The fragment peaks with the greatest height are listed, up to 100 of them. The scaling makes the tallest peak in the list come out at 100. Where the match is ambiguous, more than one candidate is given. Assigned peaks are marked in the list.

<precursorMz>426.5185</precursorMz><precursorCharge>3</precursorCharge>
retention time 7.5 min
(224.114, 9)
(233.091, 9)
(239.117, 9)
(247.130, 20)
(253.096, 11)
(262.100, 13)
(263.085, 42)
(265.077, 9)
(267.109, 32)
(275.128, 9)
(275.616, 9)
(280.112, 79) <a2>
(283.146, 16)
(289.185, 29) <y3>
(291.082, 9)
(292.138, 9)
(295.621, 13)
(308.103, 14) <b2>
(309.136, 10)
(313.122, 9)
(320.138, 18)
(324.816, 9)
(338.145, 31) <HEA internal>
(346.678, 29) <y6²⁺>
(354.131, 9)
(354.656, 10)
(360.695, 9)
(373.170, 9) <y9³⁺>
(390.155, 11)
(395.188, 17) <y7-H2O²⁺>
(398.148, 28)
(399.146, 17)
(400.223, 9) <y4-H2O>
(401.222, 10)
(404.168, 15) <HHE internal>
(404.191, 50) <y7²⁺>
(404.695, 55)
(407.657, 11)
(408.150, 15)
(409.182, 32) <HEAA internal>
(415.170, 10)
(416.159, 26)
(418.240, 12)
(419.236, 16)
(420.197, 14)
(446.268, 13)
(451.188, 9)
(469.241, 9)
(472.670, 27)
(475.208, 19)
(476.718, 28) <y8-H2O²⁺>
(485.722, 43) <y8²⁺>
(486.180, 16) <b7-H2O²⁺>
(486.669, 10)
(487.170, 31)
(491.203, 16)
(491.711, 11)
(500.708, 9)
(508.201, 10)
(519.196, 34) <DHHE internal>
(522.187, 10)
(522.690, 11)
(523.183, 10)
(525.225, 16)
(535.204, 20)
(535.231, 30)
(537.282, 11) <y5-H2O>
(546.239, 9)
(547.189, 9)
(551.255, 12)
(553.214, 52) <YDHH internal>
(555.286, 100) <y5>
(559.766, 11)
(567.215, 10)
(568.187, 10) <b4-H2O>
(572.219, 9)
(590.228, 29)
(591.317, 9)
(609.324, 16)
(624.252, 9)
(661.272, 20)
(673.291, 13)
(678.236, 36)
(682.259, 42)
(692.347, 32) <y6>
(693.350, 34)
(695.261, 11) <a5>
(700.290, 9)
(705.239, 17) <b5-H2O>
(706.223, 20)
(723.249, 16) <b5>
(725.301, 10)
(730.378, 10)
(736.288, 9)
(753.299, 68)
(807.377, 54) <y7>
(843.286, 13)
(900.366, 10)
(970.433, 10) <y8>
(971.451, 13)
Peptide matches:
#1 C(+57.02)FYDHHEAAK (99%)
Modified residues: carbamidomethylation on C1
Elemental formula: C56H76N16O17S
Precursor mass error: +3.3 ppm
Measured neutral mass: 1276.534 Da
Residues whose order the peaks leave open: H6-E7, A8-K10

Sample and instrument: The sample was sourced from Adineta vaga. Recorded for this sample: material: whole animal soluble protein extract. The digestion used trypsin. Acquired on timsTOF Pro.